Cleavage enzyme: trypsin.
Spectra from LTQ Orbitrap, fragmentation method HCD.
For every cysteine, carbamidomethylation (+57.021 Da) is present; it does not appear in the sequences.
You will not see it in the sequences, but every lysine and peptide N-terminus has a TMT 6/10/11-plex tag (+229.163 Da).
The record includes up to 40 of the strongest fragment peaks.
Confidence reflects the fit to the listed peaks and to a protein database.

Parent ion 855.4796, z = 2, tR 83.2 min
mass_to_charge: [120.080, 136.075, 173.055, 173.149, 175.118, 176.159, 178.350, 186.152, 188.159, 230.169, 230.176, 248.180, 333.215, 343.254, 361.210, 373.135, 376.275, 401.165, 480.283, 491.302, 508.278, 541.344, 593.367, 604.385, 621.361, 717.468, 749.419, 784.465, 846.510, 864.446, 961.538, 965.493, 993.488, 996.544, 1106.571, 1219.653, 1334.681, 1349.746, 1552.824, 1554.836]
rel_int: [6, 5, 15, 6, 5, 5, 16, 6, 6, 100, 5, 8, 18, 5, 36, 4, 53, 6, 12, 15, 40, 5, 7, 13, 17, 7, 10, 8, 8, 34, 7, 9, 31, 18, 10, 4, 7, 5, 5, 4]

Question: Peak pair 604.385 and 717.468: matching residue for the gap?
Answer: They sit 113.083 apart, and that matches leucine or isoleucine (L/I) (residue mass 113.084).

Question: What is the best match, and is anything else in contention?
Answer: MFLQDEIIDK
Reliability: near certain, 99%

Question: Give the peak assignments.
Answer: 376.275 [y1]; 491.302 [y2]; 604.385 [y3]; 717.468 [y4]; 846.510 [y5]; 961.538 [y6]; 1349.746 [y9]; 361.210 [b1]; 508.278 [b2]; 621.361 [b3]; 749.419 [b4]; 864.446 [b5]; 993.488 [b6]; 1106.571 [b7]; 1219.653 [b8]; 1334.681 [b9]; 333.215 [a1]; 480.283 [a2]; 593.367 [a3]; 965.493 [a6]; 373.135 [internal QDE]; 120.080 [imm(F)]; 230.169 [intact tag]